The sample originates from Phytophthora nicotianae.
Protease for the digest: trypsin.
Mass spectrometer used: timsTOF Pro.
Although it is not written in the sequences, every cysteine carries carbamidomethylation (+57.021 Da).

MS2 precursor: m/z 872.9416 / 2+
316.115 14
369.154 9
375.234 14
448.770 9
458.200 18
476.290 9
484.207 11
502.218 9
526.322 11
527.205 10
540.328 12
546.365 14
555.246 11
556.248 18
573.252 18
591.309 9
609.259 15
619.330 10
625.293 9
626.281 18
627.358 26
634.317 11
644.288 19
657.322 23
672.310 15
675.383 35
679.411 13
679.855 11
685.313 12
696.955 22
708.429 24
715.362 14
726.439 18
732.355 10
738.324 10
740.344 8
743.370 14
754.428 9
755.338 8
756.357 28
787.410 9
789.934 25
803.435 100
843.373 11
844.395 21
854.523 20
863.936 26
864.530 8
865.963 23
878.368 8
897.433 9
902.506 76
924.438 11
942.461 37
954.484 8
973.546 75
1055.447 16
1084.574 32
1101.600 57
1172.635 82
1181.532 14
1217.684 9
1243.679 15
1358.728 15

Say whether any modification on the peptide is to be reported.
None.

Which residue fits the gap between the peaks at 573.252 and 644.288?
The residue mass of alanine (A) is 71.037, which matches the gap of 71.036.

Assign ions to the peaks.
  375.234 y3+
  476.290 y4+
  675.383 y6+
  803.435 y7+
  902.506 y8+
  973.546 y9+
  1101.600 y10+
  1172.635 y11+
  1243.679 y12+
  1358.728 y13+
  679.855 y13++
  715.362 y14++
  502.218 b5+
  573.252 b6+
  644.288 b7+
  843.373 b9+
  942.461 b10+
  1084.574 y10-NH3+
  484.207 b5-H2O+
  555.246 b6-H2O+
  626.281 b7-H2O+
  924.438 b10-H2O+
  1181.532 b12-NH3+
  863.936 precursor-H2O++
  316.115 internal-EAD

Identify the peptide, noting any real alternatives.
SVEADAAQAVQQATSLR
Estimated confidence: 0.99

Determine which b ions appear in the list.
b5, b6, b7, b9 and b10.

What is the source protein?
Uncharacterized protein (L914_05647, W2H5L1), residues 192 to 208 (other genes whose proteins hold it: 2).

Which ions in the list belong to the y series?
y3, y4, y6, y7, y8, y9, y10, y11, y12, y13 and y14.

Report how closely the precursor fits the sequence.
Since the calculated m/z is 872.9448, the error works out to -3.7 ppm.